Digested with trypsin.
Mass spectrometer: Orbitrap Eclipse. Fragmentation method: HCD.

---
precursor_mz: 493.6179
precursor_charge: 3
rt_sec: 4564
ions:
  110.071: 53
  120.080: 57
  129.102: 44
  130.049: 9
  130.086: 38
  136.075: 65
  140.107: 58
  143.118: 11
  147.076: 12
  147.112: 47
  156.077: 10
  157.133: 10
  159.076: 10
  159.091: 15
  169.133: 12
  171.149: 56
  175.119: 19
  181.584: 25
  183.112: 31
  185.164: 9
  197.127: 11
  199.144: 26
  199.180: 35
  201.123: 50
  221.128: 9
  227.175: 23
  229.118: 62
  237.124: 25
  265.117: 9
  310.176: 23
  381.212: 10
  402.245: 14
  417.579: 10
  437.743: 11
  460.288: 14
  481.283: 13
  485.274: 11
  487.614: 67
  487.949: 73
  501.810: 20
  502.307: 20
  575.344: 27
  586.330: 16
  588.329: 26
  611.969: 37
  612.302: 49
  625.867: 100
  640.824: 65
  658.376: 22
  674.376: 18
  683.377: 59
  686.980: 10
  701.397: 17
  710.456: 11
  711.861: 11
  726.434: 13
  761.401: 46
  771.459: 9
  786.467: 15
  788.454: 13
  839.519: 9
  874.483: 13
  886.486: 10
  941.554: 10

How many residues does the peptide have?
13 amino acid residues.

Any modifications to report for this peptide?
No, nothing to report.

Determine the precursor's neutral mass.
Multiplying (m/z − 1.00728) by 3 gives a neutral mass of 1477.832 Da.

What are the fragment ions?
y(1)+ +K	147.112
y(2)+ +Y	310.176
y(3)+ +A	381.212
y(9)++	501.810
y(10)++ +F	575.344
y(11)++ +T	625.867
y(11)+++	417.579
y(12)++ +D	683.377
b(2)+ +LD	229.118
b(8)+	886.486
y(1)-H2O+	129.102
y(1)-NH3+	130.086
y(2)-NH3++	147.076
y(12)-H2O++	674.376
a(2)+	201.123
parent-H2O+++	487.614
parent-NH3+++	487.949
internal PV-CO	169.133
internal PV	197.127
imm. F	120.080
imm. Y	136.075
y(9)++ iso1	502.307

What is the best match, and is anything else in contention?
#1 LDTFGRPVIVAYK 0.99